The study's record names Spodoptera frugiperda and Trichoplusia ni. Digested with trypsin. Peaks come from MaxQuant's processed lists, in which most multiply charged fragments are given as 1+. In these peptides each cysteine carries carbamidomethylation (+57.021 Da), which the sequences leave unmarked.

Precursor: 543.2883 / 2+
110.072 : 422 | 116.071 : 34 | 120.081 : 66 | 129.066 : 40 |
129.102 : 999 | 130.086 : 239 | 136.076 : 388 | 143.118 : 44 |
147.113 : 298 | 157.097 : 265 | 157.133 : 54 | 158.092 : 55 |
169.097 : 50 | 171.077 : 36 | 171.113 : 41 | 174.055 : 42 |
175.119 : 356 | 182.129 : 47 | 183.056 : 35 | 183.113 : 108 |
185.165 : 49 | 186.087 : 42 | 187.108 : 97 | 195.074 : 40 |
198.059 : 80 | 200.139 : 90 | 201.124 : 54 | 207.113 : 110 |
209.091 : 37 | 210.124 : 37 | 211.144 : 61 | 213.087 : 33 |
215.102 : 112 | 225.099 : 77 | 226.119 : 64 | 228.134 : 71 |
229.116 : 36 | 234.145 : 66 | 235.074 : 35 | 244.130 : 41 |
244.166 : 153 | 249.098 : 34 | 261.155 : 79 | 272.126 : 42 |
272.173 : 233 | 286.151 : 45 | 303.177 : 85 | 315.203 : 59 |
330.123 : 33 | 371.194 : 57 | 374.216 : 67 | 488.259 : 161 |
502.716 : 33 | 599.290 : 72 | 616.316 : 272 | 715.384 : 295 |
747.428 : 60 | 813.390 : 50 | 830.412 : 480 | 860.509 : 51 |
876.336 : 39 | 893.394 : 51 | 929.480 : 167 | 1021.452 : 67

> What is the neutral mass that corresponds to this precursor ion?
1084.562 Da. Working: subtract the proton mass 1.00728 from the m/z, then multiply by 2.

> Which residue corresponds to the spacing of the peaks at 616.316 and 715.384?
The peaks are 99.068 apart, matching valine (V) with residue mass 99.068.

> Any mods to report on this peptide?
No modification to report.

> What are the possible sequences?
GVVDVQNAQR, 99%

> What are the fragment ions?
129.102 (a2+) | 157.097 (b2+) | 158.092 (y1-NH3+) | 175.119 (y1+) | 186.087 (internal NA) | 187.108 (internal VD-CO) | 200.139 (internal VQ-CO) | 215.102 (internal VD) | 228.134 (internal VQ) | 286.151 (y2-NH3+) | 303.177 (y2+) | 371.194 (b4+) | 374.216 (y3+) | 488.259 (y4+) | 599.290 (y5-NH3+) | 616.316 (y5+) | 715.384 (y6+) | 813.390 (y7-NH3+) | 830.412 (y7+) | 929.480 (y8+)